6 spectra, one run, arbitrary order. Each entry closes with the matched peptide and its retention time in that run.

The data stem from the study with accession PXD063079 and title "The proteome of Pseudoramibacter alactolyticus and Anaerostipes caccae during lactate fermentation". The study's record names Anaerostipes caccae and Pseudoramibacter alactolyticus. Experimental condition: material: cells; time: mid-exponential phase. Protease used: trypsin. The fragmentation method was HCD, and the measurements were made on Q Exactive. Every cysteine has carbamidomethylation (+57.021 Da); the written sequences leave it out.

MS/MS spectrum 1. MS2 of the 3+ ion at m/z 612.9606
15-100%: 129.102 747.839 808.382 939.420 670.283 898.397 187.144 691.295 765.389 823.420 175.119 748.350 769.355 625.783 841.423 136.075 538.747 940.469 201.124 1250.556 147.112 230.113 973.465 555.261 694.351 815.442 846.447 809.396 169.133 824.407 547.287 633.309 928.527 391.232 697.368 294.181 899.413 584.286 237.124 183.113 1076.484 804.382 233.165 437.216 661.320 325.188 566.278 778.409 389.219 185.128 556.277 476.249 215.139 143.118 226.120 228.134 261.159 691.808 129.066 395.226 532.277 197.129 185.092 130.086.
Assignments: [(175.12, "y1"), (532.28, "y4"), (661.32, "y5"), (808.38, "y6"), (939.42, "y7"), (1076.48, "y8"), (538.75, "y8²⁺"), (1250.56, "y10"), (625.78, "y10²⁺"), (691.30, "y11²⁺"), (747.84, "y12²⁺"), (804.38, "y13²⁺"), (129.07, "b2"), (230.11, "b3"), (325.19, "b4-H2O")]
Call: GATILMSSHMFEEVER [very strong]
RT (min): 43.0

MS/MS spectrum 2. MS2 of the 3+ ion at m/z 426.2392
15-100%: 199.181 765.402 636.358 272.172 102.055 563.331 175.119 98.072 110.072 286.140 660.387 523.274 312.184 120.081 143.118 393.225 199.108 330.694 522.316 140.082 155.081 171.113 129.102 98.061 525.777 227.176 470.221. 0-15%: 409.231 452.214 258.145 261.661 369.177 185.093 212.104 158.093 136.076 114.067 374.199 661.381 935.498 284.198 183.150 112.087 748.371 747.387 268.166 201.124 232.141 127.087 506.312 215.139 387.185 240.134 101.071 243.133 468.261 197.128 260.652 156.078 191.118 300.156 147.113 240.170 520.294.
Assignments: [(175.12, "y1"), (272.17, "y2"), (409.23, "y3"), (523.27, "y4"), (636.36, "y5"), (765.40, "y6"), (468.26, "y8²⁺"), (227.18, "b2"), (158.09, "y1-NH3"), (747.39, "y6-H2O"), (748.37, "y6-NH3"), (374.20, "y6-H2O²⁺"), (199.18, "a2"), (286.14, "int. IDG"), (300.16, "int. GIE"), (102.06, "immonium E"), (110.07, "immonium H"), (112.09, "immonium R-NH3")]
Call: LIDGIELNHPR [very strong]
RT (min): 26.2

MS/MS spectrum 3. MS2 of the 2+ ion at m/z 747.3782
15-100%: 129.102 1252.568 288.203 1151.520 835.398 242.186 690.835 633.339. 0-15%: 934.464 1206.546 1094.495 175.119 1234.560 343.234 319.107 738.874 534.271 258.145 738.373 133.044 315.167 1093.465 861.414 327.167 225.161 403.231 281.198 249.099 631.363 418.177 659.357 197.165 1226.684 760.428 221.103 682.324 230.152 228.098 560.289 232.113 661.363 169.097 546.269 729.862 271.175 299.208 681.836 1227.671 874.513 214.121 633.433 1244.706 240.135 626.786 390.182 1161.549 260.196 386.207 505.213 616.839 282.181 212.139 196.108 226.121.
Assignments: [(175.12, "y1"), (288.20, "y2"), (403.23, "y3"), (534.27, "y4"), (633.34, "y5"), (835.40, "y7"), (934.46, "y8"), (1094.50, "y9"), (1151.52, "y10"), (1252.57, "y11"), (626.79, "y11²⁺"), (690.84, "y12²⁺"), (242.19, "b2"), (343.23, "b3"), (560.29, "b5"), (659.36, "b6"), (861.41, "b8"), (546.27, "b10²⁺"), (1206.55, "b11"), (271.18, "y2-NH3"), (386.21, "y3-NH3"), (1234.56, "y11-H2O"), (681.84, "y12-H2O²⁺"), (682.32, "y12-NH3²⁺"), (225.16, "b2-NH3"), (631.36, "a6"), (738.37, "parent-H2O²⁺"), (212.14, "int. KT-H2O"), (230.15, "int. KT"), (319.11, "int. TGC"), (418.18, "int. TGCV"), (133.04, "immonium C(cam)"), (738.87, "parent-H2O²⁺+i")]
Call: LKTGCVSDVMDLR [very strong]
RT (min): 29.8

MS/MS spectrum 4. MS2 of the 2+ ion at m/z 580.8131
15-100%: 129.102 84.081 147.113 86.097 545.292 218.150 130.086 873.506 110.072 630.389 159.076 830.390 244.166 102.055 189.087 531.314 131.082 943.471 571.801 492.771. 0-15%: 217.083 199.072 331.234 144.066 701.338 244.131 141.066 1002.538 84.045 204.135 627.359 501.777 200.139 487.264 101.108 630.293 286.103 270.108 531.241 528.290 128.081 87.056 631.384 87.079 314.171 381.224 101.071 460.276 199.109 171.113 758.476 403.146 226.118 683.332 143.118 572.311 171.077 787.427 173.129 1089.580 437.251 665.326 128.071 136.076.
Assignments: [(147.11, "y1"), (218.15, "y2"), (331.23, "y3"), (460.28, "y4"), (531.31, "y5"), (630.39, "y6"), (758.48, "y7"), (873.51, "y8"), (437.25, "y8²⁺"), (1002.54, "y9"), (501.78, "y9²⁺"), (1089.58, "y10"), (545.29, "y10²⁺"), (159.08, "b2"), (403.15, "b4"), (531.24, "b5"), (830.39, "b8"), (943.47, "b9"), (129.10, "y1-H2O"), (130.09, "y1-NH3"), (200.14, "y2-H2O"), (492.77, "y9-H2O²⁺"), (141.07, "b2-H2O"), (270.11, "b3-H2O"), (683.33, "b7-H2O"), (131.08, "a2"), (571.80, "parent-H2O²⁺"), (143.12, "int. VA-CO"), (171.11, "int. VA"), (189.09, "int. SE-CO"), (199.07, "int. SE-H2O"), (217.08, "int. SE"), (244.13, "int. DK"), (314.17, "int. AEL"), (84.05, "immonium E-H2O"), (84.08, "immonium K-NH3"), (86.10, "immonium L/I"), (101.11, "immonium K"), (102.06, "immonium E")]
Call: ASEDKVAELAK [very strong]
RT (min): 17.1

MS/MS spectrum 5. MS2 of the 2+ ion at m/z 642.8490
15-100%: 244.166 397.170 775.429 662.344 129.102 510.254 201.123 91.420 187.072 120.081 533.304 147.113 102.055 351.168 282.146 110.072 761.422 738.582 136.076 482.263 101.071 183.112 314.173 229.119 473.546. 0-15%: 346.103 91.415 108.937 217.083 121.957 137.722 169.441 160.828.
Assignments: [(147.11, "y1"), (244.17, "y2"), (533.30, "y5"), (662.34, "y6"), (775.43, "y7"), (282.15, "b3"), (397.17, "b4"), (510.25, "b5"), (129.10, "y1-H2O"), (183.11, "a2"), (482.26, "a5"), (187.07, "int. AD"), (201.12, "int. DL-CO"), (229.12, "int. DL"), (314.17, "int. IEA"), (101.07, "immonium Q"), (102.06, "immonium E"), (120.08, "immonium F")]
Call: (pyro)-QVADLIEAAFPK [very strong]
RT (min): 67.3

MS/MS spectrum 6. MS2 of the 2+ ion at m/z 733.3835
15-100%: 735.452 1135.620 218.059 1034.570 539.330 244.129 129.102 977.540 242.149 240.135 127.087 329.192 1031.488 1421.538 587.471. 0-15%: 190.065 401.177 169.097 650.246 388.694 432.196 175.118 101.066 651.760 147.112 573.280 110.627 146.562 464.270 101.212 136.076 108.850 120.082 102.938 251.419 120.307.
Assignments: [(175.12, "y1"), (329.19, "y3"), (539.33, "y5"), (735.45, "y7"), (977.54, "y10"), (1034.57, "y11"), (1135.62, "y12"), (218.06, "b2"), (432.20, "b4"), (190.07, "a2")]
Call: GCITGGGQPVPIGPR [very strong]
RT (min): 24.6